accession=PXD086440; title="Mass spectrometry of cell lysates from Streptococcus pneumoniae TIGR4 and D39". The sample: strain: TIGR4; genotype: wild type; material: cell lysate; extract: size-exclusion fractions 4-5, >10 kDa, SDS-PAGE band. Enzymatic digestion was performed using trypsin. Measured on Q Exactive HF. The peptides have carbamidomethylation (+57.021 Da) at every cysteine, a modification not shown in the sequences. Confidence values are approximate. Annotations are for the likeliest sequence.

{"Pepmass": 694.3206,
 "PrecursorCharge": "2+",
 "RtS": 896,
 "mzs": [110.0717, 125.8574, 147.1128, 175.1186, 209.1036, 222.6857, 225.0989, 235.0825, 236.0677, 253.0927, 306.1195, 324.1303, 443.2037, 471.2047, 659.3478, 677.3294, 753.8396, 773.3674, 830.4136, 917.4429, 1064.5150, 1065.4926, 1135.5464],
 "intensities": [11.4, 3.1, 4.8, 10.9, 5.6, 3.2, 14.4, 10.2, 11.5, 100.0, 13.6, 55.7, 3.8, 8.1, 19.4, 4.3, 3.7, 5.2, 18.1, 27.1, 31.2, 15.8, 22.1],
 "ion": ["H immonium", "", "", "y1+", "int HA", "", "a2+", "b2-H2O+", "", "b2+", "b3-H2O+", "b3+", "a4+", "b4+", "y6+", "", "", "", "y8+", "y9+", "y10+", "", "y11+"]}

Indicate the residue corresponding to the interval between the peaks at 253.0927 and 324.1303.
The separation is 71.0376, consistent with alanine (A) at residue mass 71.0371.

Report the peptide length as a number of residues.
Peptide length = 13 residues.

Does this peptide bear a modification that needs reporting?
No, none to report.

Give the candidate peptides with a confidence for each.
DHAFSGNPTATNR [99%]

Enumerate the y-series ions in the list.
y1, y6, y8, y9, y10 and y11.

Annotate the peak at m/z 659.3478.
mz=659.3478; ion=y6+; description=the last 6 residues (PTATNR), charge 1+

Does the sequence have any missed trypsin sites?
Missed cleavages: none.

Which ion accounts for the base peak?
The m/z 253.0927 peak is b2+, meaning the first 2 residues (DH), charge 1+.